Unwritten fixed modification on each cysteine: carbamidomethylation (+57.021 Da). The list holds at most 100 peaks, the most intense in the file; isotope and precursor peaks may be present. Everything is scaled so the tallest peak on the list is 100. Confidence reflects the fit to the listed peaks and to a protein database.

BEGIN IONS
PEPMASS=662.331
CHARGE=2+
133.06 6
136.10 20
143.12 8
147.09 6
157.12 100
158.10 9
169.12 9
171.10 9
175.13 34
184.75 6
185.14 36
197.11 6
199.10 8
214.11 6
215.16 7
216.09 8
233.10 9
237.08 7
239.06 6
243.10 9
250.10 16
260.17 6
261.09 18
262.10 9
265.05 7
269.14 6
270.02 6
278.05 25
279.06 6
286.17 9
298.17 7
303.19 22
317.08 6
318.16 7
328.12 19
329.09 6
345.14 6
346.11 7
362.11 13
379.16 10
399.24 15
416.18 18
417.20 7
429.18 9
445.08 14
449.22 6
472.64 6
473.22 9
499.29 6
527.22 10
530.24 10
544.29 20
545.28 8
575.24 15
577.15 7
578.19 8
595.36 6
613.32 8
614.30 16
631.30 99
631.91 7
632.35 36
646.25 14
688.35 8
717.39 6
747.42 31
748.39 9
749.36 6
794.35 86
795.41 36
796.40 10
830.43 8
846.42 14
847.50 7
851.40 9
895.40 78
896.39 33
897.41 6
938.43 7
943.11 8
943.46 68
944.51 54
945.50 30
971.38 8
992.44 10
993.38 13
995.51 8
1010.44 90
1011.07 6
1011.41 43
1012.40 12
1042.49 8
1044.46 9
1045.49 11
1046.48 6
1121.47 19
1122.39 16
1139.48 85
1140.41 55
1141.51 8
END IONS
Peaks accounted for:
ion	m/z
y1	175.13
y2	303.19
y3	416.18
y4	544.29
y5	631.30
y6	794.35
y7	895.40
y8	1010.44
y9	1139.48
b2	185.14
b4	429.18
b5	530.24
y3-NH3	399.24
y4-NH3	527.22
y5-H2O	613.32
y5-NH3	614.30
y8-H2O	992.44
y8-NH3	993.38
a2	157.12
a3	286.17
y9-H2O or a10	1121.47
imm Y	136.10
y3 13C	417.20
y4 13C	545.28
y6 13C	795.41
y7 13C	896.39
y9 13C	1140.41
Top hit: ALEDTYSQLQR, 99%
Mods: none; Theoretical neutral mass: 1322.6466 Da; Matched intensity: 53%; Bond coverage: 9 of 10; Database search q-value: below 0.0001; Source protein: Chromosome segregation ATPase-like protein (Tery_1497, Q115P0); Location: 635-645; Protein's organism: Trichodesmium erythraeum

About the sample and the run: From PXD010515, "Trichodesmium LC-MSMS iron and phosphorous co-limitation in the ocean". Material from Trichodesmium erythraeum IMS101 was analysed. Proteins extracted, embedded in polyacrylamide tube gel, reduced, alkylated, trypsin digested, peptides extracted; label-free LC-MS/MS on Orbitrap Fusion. Sample conditions: strain: IMS101. The protease here was trypsin. Acquisition was done on Orbitrap Fusion. Fragment masses are of low resolution, good to about 0.5 m/z.